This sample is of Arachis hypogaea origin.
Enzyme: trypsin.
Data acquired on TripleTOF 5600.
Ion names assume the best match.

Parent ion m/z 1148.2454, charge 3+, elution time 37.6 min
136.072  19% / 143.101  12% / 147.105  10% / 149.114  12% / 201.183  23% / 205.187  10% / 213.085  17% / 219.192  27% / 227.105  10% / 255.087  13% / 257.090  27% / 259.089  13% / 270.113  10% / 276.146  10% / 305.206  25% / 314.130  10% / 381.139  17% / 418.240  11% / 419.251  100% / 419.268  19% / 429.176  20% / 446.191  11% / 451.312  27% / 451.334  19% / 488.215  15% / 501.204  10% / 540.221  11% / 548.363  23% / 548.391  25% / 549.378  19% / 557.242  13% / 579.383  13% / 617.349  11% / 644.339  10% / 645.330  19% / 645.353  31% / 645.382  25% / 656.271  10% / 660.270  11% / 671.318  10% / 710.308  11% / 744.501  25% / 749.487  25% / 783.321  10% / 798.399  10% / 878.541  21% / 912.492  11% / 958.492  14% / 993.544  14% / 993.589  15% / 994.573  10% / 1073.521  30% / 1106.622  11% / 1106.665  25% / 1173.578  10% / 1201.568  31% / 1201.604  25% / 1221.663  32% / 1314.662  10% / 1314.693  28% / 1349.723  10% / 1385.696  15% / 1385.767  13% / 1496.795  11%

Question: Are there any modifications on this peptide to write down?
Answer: Yes. Modification(s): an iTRAQ 8-plex tag on the N-terminus and an iTRAQ 8-plex tag on K25.

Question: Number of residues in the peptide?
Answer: Number of residues: 25.

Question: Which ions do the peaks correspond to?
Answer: [(419.251, "b1"), (451.312, "y1"), (488.215, "int PDFQ"), (579.383, "y2"), (617.349, "a3"), (645.353, "b3"), (749.487, "y4"), (878.541, "y5"), (958.492, "b6"), (993.544, "y6"), (1073.521, "b7"), (1106.622, "y7"), (1173.578, "a8"), (1201.568, "b8"), (1221.663, "y8"), (1314.662, "b9"), (1349.723, "y9"), (1385.696, "b10"), (1496.795, "y10")]

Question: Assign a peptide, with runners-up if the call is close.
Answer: [+304.2054]-NPEPSEDQIAYEGPDFQDLDEGLQK[+304.2054], probability 99%

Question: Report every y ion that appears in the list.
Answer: y1, y2, y4, y5, y6, y7, y8, y9 and y10.